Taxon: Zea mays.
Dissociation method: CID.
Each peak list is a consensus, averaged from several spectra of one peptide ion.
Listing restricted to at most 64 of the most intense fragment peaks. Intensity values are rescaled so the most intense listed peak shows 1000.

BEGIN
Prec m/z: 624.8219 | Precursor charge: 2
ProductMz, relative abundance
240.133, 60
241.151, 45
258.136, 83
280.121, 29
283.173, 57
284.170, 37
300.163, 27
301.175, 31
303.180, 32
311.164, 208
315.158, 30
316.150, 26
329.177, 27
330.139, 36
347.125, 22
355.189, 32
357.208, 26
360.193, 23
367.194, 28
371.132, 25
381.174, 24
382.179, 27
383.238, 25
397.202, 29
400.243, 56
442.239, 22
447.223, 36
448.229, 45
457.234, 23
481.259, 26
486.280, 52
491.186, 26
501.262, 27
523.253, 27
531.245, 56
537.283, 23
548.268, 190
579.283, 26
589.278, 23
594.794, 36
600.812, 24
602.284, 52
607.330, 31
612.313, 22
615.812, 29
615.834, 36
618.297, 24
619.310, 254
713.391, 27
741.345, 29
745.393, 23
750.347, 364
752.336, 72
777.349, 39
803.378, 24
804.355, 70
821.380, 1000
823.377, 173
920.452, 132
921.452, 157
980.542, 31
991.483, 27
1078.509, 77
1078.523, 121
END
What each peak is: 303.180 y2+, 360.193 y3+, 447.223 y4+, 548.268 y5+, 619.310 y6+, 750.347 y7+, 821.380 y8+, 920.452 y9+, 991.483 y10+, 1078.523 y11+, 258.136 b3+, 329.177 b4+, 531.245 y5-NH3+, 602.284 y6-NH3+, 803.378 y8-H2O+, 804.355 y8-NH3+, 240.133 b3-H2O+, 311.164 b4-H2O+, 481.259 b6-H2O+, 612.313 b7-H2O+, 615.812 precursor-H2O++
Top hit: GLSAVAMATSGQR - 99%
Bond coverage: 10 of 12
Order taken from the database: G1-L2, Q12-R13